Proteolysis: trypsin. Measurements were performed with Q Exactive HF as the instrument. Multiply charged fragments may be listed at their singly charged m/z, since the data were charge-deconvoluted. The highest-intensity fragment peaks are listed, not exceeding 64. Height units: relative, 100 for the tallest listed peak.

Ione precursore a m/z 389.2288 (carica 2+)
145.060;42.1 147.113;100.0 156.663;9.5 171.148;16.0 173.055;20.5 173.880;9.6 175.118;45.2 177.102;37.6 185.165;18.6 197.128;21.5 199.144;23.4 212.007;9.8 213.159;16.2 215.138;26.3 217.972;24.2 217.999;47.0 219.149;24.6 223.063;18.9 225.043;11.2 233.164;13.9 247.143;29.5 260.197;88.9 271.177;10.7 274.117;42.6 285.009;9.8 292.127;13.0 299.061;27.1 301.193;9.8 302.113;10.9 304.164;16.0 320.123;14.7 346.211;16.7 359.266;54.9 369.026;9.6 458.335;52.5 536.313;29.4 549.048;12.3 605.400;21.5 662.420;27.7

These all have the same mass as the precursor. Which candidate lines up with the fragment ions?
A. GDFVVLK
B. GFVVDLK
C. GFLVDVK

Candidate A. Looking at matched b and y ions, we get 7 for A, 3 for B and 1 for C.

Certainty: 98%
What each peak is: y1 at 147.113; y2 at 260.197; y3 at 359.266; y4 at 458.335; a2 at 145.060; int FV at 247.143; int FV-CO at 219.149; int VV at 199.144; y5 at 605.400; b2 at 173.055; int VL-CO at 185.165; int FVV at 346.211; int VL at 213.159; int VV-CO at 171.148; b3 at 320.123; a3 at 292.127; b3-H2O at 302.113